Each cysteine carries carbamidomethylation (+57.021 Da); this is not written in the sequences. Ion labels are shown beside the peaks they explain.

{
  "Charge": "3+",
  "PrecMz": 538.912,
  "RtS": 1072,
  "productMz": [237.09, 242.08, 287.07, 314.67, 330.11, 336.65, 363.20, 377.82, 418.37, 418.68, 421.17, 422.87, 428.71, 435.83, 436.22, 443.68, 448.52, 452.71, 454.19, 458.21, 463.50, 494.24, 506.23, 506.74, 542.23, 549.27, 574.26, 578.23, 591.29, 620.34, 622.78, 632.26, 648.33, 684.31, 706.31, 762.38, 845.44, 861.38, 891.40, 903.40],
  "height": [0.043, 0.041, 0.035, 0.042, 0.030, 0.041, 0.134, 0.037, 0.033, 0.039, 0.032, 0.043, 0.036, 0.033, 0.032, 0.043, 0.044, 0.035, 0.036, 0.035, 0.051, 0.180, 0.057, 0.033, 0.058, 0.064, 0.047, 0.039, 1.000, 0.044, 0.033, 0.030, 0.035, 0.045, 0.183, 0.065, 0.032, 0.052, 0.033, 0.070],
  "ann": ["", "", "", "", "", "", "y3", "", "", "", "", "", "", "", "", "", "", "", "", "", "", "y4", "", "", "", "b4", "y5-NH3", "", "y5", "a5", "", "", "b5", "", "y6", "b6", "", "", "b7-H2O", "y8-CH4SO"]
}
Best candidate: YKQEVNM(ox)DPMSTR
Certainty: 99%
Modified residues: oxidation on M7
Theoretical neutral mass: 1613.7178 Da
Intensity explained: 62%
Cleavages seen: 7 of 12
Protein match: Complement C3 (LOC115177199, A0A674DTC4)
Residues: 886-898
Measured neutral mass: 1613.714 Da

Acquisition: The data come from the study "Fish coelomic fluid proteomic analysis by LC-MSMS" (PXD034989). The sample was digested using trypsin. Instrument of acquisition: timsTOF Pro.